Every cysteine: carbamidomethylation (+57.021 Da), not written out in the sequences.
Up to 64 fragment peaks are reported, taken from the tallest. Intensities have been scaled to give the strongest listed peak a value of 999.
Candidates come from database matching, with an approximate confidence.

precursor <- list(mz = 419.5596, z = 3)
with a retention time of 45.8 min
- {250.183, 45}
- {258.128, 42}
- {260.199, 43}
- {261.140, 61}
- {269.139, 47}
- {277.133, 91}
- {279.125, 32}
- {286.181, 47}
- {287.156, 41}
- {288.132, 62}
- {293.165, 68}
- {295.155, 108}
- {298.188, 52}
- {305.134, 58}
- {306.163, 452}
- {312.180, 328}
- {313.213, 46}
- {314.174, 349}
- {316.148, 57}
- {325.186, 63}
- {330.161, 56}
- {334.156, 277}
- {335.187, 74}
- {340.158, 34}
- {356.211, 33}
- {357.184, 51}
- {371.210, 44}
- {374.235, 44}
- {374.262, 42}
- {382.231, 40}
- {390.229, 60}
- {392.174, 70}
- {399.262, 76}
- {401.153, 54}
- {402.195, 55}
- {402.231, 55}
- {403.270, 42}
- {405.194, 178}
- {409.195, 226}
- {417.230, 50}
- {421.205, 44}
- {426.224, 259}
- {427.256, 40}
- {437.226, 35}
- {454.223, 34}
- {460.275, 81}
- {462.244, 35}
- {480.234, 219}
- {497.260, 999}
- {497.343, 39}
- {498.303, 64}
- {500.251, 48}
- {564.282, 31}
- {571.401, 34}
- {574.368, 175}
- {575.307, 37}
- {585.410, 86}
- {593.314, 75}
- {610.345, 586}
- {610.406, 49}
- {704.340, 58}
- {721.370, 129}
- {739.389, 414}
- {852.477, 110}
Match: FWALEIANHR
Probability: 0.99
Competing matches: none
Formula: C59H85N17O14 | Precursor mass error: +8.6 ppm | Matched intensity: 65% | Neutral mass: 1255.657 Da | Order not shown by the fragments: F1-W2, H9-R10
Fragment matches: 295.155 [y2-NH3] | 306.163 [a2] | 312.180 [y2] | 314.174 [internal ALE] | 316.148 [b2-H2O] | 334.156 [b2] | 371.210 [internal WAL] | 405.194 [b3] | 409.195 [y3-NH3] | 426.224 [y3] | 427.256 [internal ALEI] | 480.234 [y4-NH3] | 497.260 [y4] | 500.251 [internal WALE] | 593.314 [y5-NH3] | 610.345 [y5] | 739.389 [y6] | 852.477 [y7]

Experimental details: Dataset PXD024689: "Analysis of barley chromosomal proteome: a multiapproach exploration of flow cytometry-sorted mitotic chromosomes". Sample origin: Hordeum vulgare. Recorded for this sample: strain: Morex. Digestion was done with trypsin. The instrument used was maXis.